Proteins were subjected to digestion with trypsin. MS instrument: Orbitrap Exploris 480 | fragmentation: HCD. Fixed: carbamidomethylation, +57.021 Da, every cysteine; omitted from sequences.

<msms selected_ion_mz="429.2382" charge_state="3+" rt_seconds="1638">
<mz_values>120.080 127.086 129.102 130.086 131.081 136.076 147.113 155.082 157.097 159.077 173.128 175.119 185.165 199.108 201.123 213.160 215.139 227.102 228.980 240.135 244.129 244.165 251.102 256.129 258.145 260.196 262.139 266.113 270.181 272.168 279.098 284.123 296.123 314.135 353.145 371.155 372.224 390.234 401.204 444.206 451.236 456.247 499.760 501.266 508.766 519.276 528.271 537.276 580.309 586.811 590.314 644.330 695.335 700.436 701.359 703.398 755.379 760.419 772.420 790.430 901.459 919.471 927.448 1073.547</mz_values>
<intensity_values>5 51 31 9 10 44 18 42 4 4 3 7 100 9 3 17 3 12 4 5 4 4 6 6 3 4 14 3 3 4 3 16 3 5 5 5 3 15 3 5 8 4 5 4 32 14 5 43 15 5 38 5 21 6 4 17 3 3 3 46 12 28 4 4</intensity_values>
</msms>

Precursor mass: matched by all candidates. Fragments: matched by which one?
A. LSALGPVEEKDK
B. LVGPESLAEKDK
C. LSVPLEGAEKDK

B, sequence LVGPESLAEKDK. Matching b and y ions: 8 for A, 14 for B and 7 for C.

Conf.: 99%
Fragment annotation: int. GP-CO (127.086); y1-H2O (129.102); y1-NH3 (130.086); y1 (147.113); int. GP (155.082); int. VG (157.097); int. SL-CO (173.128); a2 (185.165); int. PE-CO (199.108); int. SL (201.123); b2 (213.160); int. PE (227.102); int. EK-H2O (240.135); y2-H2O (244.129); int. EK (258.145); y2 (262.139); int. GPE-H2O (266.113); b3 (270.181); int. GPE (284.123); int. PES-H2O (296.123); int. PES (314.135); int. GPES (371.155); y3-H2O (372.224); y3 (390.234); int. ESLA (401.204); int. AEKD (444.206); y8-H2O++ (451.236); y9-H2O++ (499.760); y4-H2O (501.266); y9++ (508.766); y4 (519.276); y10-H2O++ (528.271); y10++ (537.276); y11++ (586.811); y5 (590.314); y6 (703.398); y7-H2O (772.420); y7 (790.430); y8-H2O (901.459); y8 (919.471); y10 (1073.547)